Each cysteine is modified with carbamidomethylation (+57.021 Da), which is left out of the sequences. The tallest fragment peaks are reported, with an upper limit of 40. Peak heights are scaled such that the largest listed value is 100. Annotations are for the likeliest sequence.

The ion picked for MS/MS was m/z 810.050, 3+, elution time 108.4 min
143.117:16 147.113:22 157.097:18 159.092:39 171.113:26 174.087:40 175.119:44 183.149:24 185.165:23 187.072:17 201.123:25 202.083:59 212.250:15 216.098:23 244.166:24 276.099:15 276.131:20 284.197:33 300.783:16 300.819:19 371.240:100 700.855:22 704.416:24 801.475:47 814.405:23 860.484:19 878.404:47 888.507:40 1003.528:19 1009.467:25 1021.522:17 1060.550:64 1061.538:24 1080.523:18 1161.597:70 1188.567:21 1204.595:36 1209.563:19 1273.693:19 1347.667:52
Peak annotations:
| m/z | ion |
|---|---|
| 371.240 | y3 |
| 1161.597 | y11 |
| 1060.550 | y10 |
| 202.083 | b2 |
| 1347.667 | y12 |
| 801.475 | y7 |
| 175.119 | y1 |
| 174.087 | a2 |
| 888.507 | y8 |
| 159.092 | W immonium |
| 704.416 | y6 |
| 1003.528 | y9 |
Likeliest peptide: NSGQEASFM[+15.9949]IWTGDSPPHVPVR 0.90
Modifications: oxidation on M9
Chemical formula: C106H158N30O34S
Monoisotopic mass: 2427.1277 Da
Share of listed intensity explained: 49%
Cleavages seen: 10 of 21
Neutral mass: 2427.128 Da

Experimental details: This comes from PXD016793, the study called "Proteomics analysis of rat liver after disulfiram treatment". The material is from Rattus norvegicus. Recorded for this sample: strain: Sprague-Dawley; material: liver; treatment: disulfiram; dose: 100 mg/kg body weight; medium: standard diet; time: 12 weeks. Proteins were subjected to digestion with trypsin. The mass spectrometer used was Q Exactive, with HCD as the fragmentation method.